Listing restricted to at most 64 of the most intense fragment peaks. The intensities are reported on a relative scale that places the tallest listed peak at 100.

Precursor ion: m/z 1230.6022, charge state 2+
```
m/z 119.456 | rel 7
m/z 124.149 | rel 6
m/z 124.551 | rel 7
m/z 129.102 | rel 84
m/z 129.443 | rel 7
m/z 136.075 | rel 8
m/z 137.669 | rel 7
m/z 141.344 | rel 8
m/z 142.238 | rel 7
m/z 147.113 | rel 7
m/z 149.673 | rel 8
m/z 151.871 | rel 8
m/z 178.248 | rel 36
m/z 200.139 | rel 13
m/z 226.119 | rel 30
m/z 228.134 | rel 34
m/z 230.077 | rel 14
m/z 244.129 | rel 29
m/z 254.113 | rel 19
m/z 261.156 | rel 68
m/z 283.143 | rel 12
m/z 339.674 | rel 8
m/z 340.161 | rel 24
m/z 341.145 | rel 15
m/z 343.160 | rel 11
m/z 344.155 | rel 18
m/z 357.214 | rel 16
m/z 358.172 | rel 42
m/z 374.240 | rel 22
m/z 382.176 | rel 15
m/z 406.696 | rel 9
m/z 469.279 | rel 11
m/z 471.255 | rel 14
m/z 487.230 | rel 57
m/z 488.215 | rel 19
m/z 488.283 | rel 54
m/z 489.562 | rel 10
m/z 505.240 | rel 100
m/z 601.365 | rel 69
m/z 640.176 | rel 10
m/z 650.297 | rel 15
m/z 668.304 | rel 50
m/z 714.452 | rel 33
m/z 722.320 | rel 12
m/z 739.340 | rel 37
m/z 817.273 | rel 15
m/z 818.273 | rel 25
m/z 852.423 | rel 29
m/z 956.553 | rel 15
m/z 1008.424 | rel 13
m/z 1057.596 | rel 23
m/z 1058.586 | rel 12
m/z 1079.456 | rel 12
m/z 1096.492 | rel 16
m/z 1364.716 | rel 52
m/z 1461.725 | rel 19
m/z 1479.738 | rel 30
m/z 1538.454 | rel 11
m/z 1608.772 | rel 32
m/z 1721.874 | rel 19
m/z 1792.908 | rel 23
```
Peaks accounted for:
ion	m/z
b4	505.240
y1-H2O	129.102
y5	601.365
y2	261.156
b4-H2O	487.230
y4	488.283
y12	1364.716
b5	668.304
b3	358.172
b6	739.340
internal LN	228.134
y6	714.452
y14	1608.772
y13	1479.738
y2-NH3	244.129
b7	852.423
b3-H2O	340.161
y16	1792.908
y9	1057.596
y3	374.240
y15	1721.874
y13-H2O	1461.725
b4-NH3	488.215
internal TNQ	344.155
y3-NH3	357.214
b9	1096.492
internal FYA	382.176
b5-H2O	650.297
b3-NH3	341.145
y8	956.553
y4-NH3	471.255
b2	230.077
internal LN-CO	200.139
b6-NH3	722.320
internal NQIL	469.279
immonium Y	136.075
y1	147.113
Interpretation: NDKFYALEDGSYTNQILNINK
Match confidence: very high, 99%
Mods: none
Calculated mass: 2459.1969 Da
Intensity explained: 79%
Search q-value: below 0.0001
Precursor neutral mass: 2459.190 Da
Order taken from the database: N1-D2, G10-Y12, N14-Q15

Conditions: Organism: Prevotella intermedia ATCC 25611 = DSM 20706. The sample: strain: ATCC 25611. Enzymatic digestion was performed using trypsin. Data acquired on Orbitrap Fusion Lumos.